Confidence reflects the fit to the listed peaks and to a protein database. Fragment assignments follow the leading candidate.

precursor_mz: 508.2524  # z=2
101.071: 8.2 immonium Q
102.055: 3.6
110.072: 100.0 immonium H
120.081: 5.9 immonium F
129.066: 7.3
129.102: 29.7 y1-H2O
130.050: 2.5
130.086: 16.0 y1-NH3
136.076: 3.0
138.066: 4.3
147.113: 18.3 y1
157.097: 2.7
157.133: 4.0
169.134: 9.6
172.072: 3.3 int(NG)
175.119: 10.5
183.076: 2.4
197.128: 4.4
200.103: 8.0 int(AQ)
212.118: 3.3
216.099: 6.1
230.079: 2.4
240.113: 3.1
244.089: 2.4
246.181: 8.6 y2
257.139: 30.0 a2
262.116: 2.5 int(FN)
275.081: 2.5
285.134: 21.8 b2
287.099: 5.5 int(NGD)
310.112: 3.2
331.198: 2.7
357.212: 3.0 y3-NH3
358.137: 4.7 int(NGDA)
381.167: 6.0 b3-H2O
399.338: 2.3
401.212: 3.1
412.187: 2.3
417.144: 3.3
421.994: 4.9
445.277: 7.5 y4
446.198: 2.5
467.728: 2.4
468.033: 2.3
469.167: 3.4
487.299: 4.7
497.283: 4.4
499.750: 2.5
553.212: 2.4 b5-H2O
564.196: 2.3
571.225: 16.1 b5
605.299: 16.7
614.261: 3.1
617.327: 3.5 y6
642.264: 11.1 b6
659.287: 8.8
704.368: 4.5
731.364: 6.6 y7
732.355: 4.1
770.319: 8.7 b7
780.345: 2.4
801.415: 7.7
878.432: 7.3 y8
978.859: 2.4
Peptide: HFNGDAQVK
How sure: 99%
Close rivals: none
Mods: none; Molecular formula: C44H66N14O14; Calculated monoisotopic mass: 1014.4883 Da; Precursor neutral mass: 1014.490 Da; Order not shown by the fragments: G4-D5

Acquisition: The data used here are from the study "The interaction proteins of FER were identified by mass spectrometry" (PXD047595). Source organism: Arabidopsis thaliana. Proteins were digested with trypsin. These are HCD spectra acquired on Q Exactive Plus.